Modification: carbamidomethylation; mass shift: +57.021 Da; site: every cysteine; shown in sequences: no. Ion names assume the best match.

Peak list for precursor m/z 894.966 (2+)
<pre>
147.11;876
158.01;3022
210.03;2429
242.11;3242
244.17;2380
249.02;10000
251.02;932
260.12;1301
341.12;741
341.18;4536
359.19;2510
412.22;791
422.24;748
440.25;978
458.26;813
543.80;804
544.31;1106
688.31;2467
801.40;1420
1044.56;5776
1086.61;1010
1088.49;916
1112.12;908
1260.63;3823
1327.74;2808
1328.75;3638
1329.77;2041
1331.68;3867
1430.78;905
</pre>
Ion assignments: y1 +K at 147.11 | y2 +P at 244.17 | y9 at 1044.56 | y11 +SE at 1260.63 | y12 +A at 1331.68 | b3 +SAT at 260.12 | b4 +V at 359.19 | b5 +V at 458.26 | b3-H2O at 242.11 | b4-H2O at 341.18 | b5-H2O at 440.25 | int(PCTVMV) at 688.31
Proposed peptides:
* SATVVASEPCTVMVIPK (fairly confident)
Modifications: only the fixed ones
Theoretical neutral mass: 1787.9161 Da
Bond coverage: 7 of 16
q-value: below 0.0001
Protein: cAMP-binding protein A (cbpA, Q9HV93)
Position in protein: 208-224
Measured neutral mass: 1787.917 Da

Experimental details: The origin of the sample is Pseudomonas aeruginosa PAO1. Recorded for this sample: strain: PAO1; material: cell lysate; medium: iron-starvation medium. Proteolytic enzyme: trypsin. Instrument of acquisition: Q Exactive.